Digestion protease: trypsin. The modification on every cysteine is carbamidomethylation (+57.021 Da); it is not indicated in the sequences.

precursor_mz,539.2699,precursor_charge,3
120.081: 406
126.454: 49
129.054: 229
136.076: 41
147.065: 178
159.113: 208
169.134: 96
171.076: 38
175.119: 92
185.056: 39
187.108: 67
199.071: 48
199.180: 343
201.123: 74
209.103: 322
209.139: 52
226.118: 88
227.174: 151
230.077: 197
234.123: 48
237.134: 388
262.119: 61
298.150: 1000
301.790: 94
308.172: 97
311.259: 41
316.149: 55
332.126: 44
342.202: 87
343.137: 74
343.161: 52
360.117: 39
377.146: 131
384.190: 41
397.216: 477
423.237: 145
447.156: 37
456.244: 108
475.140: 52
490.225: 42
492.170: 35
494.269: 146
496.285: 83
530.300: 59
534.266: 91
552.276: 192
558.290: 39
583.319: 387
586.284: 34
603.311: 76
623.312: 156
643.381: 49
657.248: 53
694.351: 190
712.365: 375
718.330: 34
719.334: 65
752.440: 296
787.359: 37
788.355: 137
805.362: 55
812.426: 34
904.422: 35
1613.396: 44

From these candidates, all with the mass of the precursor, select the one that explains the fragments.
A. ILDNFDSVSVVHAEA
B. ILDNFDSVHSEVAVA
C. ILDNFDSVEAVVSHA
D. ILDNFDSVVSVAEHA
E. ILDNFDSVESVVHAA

Answer E: ILDNFDSVESVVHAA. b and y ions matched: 7 for A, 7 for B, 8 for C, 7 for D and 11 for E.

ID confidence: 99%
Interpreted peaks: imm. F (120.081), internal-SV-CO (159.113), internal-SV (187.108), a2 (199.180), internal-HA (209.103), internal-VH-CO (209.139), b2 (227.174), internal-DN (230.077), internal-NF-CO (234.123), internal-VH (237.134), internal-NF (262.119), y3 (298.150), internal-VHA (308.172), internal-SVE (316.149), b3 (342.202), internal-LDN (343.161), internal-DNF (377.146), y4 (397.216), b4 (456.244), internal-LDNF (490.225), internal-DNFD (492.170), y5 (496.285), y6 (583.319), b5-NH3 (586.284), b5 (603.311), y7-H2O (694.351), y7 (712.365), b6 (718.330), b7-H2O (787.359), b7-NH3 (788.355), b7 (805.362)